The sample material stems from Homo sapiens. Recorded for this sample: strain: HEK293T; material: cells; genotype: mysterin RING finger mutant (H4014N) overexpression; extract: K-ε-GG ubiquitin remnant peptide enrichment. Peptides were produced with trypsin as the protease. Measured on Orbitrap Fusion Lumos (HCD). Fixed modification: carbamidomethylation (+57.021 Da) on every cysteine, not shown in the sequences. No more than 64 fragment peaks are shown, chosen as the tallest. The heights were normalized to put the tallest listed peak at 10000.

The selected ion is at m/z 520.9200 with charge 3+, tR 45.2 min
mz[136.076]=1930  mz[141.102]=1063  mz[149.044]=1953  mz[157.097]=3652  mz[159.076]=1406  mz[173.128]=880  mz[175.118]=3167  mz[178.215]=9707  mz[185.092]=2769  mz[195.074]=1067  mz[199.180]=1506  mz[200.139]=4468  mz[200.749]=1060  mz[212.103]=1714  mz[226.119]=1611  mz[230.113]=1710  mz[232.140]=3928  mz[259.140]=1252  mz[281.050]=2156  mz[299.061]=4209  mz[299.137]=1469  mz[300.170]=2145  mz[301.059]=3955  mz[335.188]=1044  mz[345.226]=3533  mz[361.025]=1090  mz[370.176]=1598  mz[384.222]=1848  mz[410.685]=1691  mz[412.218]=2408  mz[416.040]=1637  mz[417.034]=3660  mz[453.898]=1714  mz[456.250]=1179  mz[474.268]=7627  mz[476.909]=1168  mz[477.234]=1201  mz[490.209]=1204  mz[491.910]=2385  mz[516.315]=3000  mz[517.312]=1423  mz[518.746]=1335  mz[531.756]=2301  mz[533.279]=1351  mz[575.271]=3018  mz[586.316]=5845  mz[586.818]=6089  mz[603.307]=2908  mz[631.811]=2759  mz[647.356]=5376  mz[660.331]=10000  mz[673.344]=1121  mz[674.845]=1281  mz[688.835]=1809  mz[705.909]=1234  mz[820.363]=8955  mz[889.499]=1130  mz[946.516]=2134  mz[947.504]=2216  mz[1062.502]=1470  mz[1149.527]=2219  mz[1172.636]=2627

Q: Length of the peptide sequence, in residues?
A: A total of 13 residues.

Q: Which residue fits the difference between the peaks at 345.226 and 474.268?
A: The distance between the peaks is 129.042, which fits the residue mass of glutamate (E), 129.043.

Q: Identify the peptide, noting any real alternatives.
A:
  SPNLSK[GG]CGEELGR (99%)

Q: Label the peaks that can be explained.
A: 157.10 -> a2 | 175.12 -> y1 | 185.09 -> b2 | 212.10 -> int. PN | 232.14 -> y2 | 299.14 -> b3 | 345.23 -> y3 | 384.22 -> a4 | 410.69 -> y7++ | 412.22 -> b4 | 456.25 -> y4-H2O | 474.27 -> y4 | 490.21 -> int. SK[GG]C | 491.91 -> y12+++ | 531.76 -> y8++ | 575.27 -> y9++ | 603.31 -> y5 | 631.81 -> y10++ | 660.33 -> y6 | 688.84 -> y11++ | 820.36 -> y7 | 1062.50 -> y8 | 1149.53 -> y9